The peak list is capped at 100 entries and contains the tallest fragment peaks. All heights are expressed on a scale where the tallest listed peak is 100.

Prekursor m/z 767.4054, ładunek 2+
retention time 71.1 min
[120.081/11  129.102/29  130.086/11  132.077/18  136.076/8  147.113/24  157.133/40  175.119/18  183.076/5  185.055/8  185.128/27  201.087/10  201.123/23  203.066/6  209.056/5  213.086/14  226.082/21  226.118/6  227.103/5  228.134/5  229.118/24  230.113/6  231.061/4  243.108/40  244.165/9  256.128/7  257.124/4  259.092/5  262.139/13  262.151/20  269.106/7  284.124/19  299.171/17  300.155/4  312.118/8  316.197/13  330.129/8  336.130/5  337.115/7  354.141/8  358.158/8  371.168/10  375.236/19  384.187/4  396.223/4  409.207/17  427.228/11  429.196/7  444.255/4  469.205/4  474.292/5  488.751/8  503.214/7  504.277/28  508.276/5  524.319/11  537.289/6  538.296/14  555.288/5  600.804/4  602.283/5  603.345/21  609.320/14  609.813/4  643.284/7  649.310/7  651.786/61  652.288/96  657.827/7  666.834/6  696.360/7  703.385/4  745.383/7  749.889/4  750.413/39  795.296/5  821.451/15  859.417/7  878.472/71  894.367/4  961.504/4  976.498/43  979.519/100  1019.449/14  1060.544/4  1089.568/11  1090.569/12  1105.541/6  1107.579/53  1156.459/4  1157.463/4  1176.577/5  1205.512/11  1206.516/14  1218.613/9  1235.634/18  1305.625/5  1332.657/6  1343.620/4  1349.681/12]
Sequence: AINQQTGAFVEISR
Certainty: secure
Molecular formula: C66H108N20O22
Monoisotopic mass: 1532.7947 Da
Mass error: +1.0 ppm
Taxon: Homo sapiens
Order taken from the database: A1-I2
Marked peaks:
m/z 175.119: y1 +R
m/z 262.151: y2 +S
m/z 375.236: y3 +I
m/z 504.277: y4 +E
m/z 603.345: y5 +V
m/z 750.413: y6 +F
m/z 821.451: y7 +A
m/z 878.472: y8 +G
m/z 979.519: y9 +T
m/z 1107.579: y10 +Q
m/z 1235.634: y11 +Q
m/z 1349.681: y12 +N
m/z 185.128: b2 +AI
m/z 299.171: b3 +N
m/z 427.228: b4 +Q
m/z 555.288: b5 +Q
m/z 961.504: y9-H2O
m/z 1089.568: y10-H2O
m/z 1218.613: y11-NH3
m/z 609.320: y11-H2O²⁺
m/z 609.813: y11-NH3²⁺
m/z 1332.657: y12-NH3
m/z 666.834: y12-NH3²⁺
m/z 157.133: a2
m/z 201.123: internal IS
m/z 228.134: internal IN
m/z 229.118: internal VE
m/z 230.113: internal QT
m/z 243.108: internal NQ
m/z 257.124: internal QQ
m/z 371.168: internal NQQ
m/z 120.081: imm. F
m/z 1090.569: y10-H2O 13C

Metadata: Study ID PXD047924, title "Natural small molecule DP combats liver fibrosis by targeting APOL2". The sample material stems from Homo sapiens. Conditions of this sample: strain: LX-2; material: hepatic stellate cells (live-cell labeling); comparison: 20 µM DP-PT probe versus 20 µM DP-PT probe plus 100 µM DP. Proteins were digested with trypsin. Note that the data were acquired on Q Exactive with HCD fragmentation.